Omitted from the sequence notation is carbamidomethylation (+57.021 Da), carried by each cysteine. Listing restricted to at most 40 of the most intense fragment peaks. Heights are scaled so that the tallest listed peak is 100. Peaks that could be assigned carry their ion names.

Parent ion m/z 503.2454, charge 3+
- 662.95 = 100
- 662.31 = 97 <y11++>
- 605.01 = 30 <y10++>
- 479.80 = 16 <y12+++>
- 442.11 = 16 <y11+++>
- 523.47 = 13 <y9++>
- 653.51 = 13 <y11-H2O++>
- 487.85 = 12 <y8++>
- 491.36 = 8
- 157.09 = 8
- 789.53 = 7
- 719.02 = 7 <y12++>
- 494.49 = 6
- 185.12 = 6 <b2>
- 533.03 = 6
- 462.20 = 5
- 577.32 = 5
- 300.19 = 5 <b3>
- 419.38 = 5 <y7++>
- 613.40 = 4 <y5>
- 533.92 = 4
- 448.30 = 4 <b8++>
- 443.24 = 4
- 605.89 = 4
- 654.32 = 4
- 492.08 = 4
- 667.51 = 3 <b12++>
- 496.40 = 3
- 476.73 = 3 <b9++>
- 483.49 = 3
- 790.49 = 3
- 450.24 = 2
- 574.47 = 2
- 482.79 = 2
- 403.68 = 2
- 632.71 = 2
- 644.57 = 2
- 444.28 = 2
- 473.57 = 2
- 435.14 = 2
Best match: ALDYAHSHGIMHR, firm, 99%
Modified residues: none
Chemical formula: C65H98N22O18S
Monoisotopic mass: 1506.7150 Da
Backbone bonds with an ion: 9 of 12
Organism: Chlamydomonas reinhardtii
Precursor neutral mass: 1506.714 Da
Stretches of unproven order: S7-H8, I10-H12

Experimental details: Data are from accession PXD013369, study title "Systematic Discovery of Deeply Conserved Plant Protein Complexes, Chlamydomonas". The analysed material came from Chlamydomonas reinhardtii. Experimental condition: run type: fraction series; strain: UTEX 2337 (cell wall-less); material: whole cells; extract: nuclear extract (CelLytic PN kit); method: size exclusion fractionation (BioSep-SEC-s4000), Orbitrap Fusion; fraction: 27. Protease: trypsin. Fragment masses are of low resolution, good to about 0.5 m/z.